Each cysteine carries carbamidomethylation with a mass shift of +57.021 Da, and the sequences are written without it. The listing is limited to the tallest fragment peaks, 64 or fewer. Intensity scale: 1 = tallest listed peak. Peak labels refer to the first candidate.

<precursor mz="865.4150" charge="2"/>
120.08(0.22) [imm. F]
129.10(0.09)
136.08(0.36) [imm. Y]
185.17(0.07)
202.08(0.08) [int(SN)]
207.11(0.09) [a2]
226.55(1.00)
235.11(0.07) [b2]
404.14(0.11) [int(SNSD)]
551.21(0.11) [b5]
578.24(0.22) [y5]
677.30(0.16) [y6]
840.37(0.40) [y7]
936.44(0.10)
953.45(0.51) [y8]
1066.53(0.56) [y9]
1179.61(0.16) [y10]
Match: FSNSDIIIYVGCGER - near certain
Mods: only the fixed ones; Calculated mass: 1728.8141 Da; Share of listed intensity explained: 71%; Bond coverage: 7 of 14; Stretches of unproven order: F1-S2, N3-D5, G11-R15

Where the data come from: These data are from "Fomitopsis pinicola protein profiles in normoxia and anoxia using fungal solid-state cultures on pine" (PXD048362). Biological source: Fomitopsis pinicola. Protease used: trypsin. The experiment used Orbitrap Exploris 480 as its mass spectrometer.